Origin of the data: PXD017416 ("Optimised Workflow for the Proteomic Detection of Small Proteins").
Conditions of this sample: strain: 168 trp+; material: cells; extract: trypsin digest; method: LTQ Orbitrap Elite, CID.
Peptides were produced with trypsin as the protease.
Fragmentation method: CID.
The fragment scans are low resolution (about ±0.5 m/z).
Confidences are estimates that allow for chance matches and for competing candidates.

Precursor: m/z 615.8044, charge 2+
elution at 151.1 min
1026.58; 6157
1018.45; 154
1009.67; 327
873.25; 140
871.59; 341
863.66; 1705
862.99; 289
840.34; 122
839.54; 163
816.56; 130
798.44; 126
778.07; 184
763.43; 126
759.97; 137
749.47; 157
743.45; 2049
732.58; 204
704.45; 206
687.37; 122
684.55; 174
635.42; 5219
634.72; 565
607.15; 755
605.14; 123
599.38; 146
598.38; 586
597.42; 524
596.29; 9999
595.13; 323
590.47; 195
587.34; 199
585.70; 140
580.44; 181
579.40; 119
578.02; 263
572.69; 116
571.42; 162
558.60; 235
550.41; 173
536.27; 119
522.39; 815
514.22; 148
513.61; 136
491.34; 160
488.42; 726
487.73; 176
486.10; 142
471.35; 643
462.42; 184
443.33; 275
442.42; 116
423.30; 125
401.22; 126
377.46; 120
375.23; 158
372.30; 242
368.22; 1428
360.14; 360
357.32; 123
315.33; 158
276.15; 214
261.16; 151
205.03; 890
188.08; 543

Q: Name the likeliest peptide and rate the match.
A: IVFQFPMYW, probability 0.99

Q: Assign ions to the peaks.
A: 188.08 -> y1-17, 205.03 -> y1, 360.14 -> b3, 368.22 -> y2, 471.35 -> b4-17, 488.42 -> b4, 596.29 -> y4, 597.42 -> y4 M+1, 635.42 -> b5, 704.45 -> a6, 732.58 -> b6, 743.45 -> y5, 863.66 -> b7, 871.59 -> y6, 1009.67 -> b8-17, 1026.58 -> b8

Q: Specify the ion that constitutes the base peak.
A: m/z: 596.29 | Ion: y4 | Description: the last 4 residues (PMYW), charge 1+